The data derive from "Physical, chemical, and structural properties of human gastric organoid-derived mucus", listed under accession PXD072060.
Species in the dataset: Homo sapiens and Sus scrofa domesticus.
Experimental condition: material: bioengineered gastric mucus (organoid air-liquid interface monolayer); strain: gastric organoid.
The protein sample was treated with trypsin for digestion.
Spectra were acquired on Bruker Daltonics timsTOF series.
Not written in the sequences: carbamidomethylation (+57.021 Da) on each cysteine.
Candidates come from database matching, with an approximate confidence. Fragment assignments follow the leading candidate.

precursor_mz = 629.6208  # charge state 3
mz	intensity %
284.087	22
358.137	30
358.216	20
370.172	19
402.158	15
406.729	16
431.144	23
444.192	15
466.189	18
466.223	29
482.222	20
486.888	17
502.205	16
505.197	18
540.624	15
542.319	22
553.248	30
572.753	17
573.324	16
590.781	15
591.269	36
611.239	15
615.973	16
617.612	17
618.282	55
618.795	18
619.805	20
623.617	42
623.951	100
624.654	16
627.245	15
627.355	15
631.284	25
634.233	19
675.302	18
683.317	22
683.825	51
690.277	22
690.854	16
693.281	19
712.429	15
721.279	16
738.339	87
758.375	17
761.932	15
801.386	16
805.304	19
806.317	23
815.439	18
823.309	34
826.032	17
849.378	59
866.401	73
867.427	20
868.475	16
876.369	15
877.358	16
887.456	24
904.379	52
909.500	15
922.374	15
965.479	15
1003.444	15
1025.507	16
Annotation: 591.269: y4, 738.339: y5 +F, 866.401: y6 +Q, 965.479: y7 +V, 618.795: y10^2 +GDV, 683.317: y11^2 +E, 553.248: y13^3 +YE, 823.309: b7, 922.374: b8 +V, 849.378: y6-NH3, 505.197: b4-NH3, 634.233: b5-NH3, 690.277: b6-H2O, 805.304: b7-H2O, 904.379: b8-H2O, 1003.444: b9-H2O, 623.617: p-H2O^3, 623.951: p-NH3^3, 431.144: int. EEGD
Match: QTYEEGDVVQFFCHK (firm)
PTMs: only the fixed ones | Formula: C84H119N21O27S | Order taken from the database: Q1-T2, Y3-E4, G6-D7, F12-K15